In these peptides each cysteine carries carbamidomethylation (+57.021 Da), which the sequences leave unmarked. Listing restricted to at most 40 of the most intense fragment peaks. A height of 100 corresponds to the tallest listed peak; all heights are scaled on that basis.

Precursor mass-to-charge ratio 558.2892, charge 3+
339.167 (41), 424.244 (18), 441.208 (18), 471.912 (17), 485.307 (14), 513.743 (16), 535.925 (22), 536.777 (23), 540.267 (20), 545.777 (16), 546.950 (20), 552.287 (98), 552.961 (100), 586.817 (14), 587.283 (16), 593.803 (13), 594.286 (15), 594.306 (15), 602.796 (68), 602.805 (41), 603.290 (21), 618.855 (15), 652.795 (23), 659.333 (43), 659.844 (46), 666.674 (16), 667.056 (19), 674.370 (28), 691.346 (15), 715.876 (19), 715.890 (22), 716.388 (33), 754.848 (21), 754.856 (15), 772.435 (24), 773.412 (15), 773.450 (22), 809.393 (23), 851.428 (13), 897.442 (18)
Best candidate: QNLLNTSQDRLNEK [highly likely]
Elemental formula: C68H117N23O26; Monoisotopic mass: 1671.8540 Da; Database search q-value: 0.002
Peak labels: [(545.777, "y9^2"), (602.796, "y10^2"), (659.333, "y11^2"), (715.890, "y12^2"), (536.777, "y9-18^2"), (593.803, "y10-18^2"), (594.286, "y10-17^2"), (339.167, "b3-17"), (552.287, "prec-18^3"), (594.306, "y10-18^2 13C"), (716.388, "y12^2 13C")]

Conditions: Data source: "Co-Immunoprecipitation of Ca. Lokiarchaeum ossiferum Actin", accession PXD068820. The sample is from Candidatus Lokiarchaeum ossiferum. The study asks which proteins interact with the archaeal actin homologue (Lokiactin) in the Asgard archaeon Candidatus Lokiarchaeum ossiferum, as part of work on actin-dependent protrusion dynamics and crawling motility. Formaldehyde-crosslinked enrichment cultures were lysed, and Lokiactin complexes were immunoprecipitated with an anti-Lokiactin antibody, with IgG beads as the negative control, in replicate pull-downs. The sample: material: formaldehyde-crosslinked cell lysate; treatment: IgG beads (control); extract: immunoprecipitation, on-bead digest. The peptides result from digestion with trypsin. Instrument for these spectra: timsTOF HT.